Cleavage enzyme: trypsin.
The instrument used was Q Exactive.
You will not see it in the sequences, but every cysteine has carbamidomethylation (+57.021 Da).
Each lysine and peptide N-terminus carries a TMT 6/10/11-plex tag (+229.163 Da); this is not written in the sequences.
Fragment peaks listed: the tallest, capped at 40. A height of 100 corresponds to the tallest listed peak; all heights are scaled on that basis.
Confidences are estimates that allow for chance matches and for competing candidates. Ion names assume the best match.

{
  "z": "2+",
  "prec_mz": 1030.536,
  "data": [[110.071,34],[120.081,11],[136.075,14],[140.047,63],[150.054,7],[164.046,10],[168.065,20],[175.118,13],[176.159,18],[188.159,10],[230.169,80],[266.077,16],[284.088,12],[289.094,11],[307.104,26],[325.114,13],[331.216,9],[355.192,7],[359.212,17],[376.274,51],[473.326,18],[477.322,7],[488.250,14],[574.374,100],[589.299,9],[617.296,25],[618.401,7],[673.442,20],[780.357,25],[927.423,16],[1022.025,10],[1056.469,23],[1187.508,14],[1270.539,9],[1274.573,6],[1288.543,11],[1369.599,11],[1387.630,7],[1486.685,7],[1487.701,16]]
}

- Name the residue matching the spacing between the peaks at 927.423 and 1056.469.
  Measured gap 129.046 versus residue mass 129.043: a match to glutamate (E).

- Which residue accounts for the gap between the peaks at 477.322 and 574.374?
  The step is 97.052; proline (P) has residue mass 97.053 and matches it.

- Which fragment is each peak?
  376.274: y1; 477.322: y2; 574.374: y3; 673.442: y4; 359.212: b1; 488.250: b2; 617.296: b3; 780.357: b4; 927.423: b5; 1056.469: b6; 1187.508: b7; 1387.630: b9; 1486.685: b10; 1270.539: b8-H2O; 331.216: a1; 589.299: a3; 1022.025: parent-NH3^2; 120.081: imm(F); 136.075: imm(Y); 230.169: whole tag

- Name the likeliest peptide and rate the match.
  EEEYFEMTVVPTK, probability 0.99